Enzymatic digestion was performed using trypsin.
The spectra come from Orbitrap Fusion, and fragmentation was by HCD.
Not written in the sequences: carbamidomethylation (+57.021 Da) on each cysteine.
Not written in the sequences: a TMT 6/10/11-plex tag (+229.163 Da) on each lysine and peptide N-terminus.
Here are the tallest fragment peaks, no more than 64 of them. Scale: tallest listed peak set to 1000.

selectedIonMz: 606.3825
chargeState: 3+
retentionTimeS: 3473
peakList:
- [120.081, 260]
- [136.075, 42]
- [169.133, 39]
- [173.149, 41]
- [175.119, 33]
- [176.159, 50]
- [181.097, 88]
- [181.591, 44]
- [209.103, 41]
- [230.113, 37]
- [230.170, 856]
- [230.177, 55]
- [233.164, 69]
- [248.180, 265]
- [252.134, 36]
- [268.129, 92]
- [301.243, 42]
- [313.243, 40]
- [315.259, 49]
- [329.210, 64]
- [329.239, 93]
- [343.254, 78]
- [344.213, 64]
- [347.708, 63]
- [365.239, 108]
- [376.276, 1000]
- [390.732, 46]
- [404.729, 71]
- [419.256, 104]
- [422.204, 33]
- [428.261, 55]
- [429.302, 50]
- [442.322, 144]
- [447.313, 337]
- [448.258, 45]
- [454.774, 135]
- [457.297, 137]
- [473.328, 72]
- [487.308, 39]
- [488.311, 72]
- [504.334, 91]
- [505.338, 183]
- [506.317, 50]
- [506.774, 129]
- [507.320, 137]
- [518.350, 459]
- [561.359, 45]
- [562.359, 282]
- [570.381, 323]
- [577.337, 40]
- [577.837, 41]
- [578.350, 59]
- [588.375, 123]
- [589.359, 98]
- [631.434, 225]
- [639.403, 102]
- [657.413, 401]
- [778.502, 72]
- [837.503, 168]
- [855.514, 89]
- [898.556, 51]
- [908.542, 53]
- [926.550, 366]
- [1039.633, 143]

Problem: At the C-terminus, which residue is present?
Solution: K (lysine).

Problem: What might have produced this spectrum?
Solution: NIISPTALFLAAK (99%)

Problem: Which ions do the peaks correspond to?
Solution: y1 (376.276); y2 (447.313); y3 (518.350); y4 (631.434); y5 (778.502); b1 (344.213); b2 (457.297); b3 (570.381); b4 (657.413); b6 (855.514); b7 (926.550); b8 (1039.633); b4-18 (639.403); b6-18 (837.503); b7-18 (908.542); a2 (429.302); a7 (898.556); imm F (120.081); tag ion (230.170)

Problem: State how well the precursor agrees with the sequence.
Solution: Theoretical m/z 606.3815; mass error +1.6 ppm.

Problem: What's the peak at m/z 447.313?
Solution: The ion y2 gives the peak at m/z 447.313; it corresponds to the last 2 residues (AK), charge 1+.

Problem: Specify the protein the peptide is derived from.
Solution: Cyclin T2 (Ccnt2, D3ZGL6), residues 80 to 92.